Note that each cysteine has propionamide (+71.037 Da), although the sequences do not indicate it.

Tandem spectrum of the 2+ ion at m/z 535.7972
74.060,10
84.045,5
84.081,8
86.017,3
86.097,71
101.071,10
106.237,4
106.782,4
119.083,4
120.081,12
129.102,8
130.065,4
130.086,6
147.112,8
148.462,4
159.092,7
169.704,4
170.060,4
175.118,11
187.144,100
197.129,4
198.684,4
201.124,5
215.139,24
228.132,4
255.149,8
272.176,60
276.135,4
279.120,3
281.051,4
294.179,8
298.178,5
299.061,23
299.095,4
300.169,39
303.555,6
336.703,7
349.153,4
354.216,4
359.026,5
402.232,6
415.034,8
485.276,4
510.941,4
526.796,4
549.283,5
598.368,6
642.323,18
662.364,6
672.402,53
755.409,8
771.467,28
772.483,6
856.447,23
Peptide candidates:
* TLTINSFFK 99%
PTMs: none
Molecular formula: C51H79N11O14
Theoretical neutral mass: 1069.5808 Da
Mass error: -0.9 ppm
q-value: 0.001
Protein: Dedicator of cytokinesis 8 (DOCK8, E1BNA6)
Organism: Bos taurus
What each peak is: [(74.060, "a1"), (84.081, "imm(K-NH3)"), (86.097, "imm(L/I)"), (120.081, "imm(F)"), (129.102, "y1-H2O"), (130.086, "y1-NH3"), (147.112, "y1"), (187.144, "a2"), (197.129, "b2-H2O"), (215.139, "b2"), (228.132, "int IN"), (294.179, "y2"), (298.178, "b3-H2O"), (485.276, "y8++"), (526.796, "prec-H2O++"), (642.323, "y5"), (755.409, "y6"), (856.447, "y7")]

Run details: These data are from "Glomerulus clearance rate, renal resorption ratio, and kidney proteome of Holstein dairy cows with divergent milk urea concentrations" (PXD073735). Sample from Bos taurus. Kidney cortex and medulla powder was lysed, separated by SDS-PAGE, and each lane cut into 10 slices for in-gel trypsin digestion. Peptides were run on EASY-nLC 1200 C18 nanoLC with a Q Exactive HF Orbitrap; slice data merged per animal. The peptides come from proteins digested with trypsin. The instrument in this experiment was Q Exactive HF.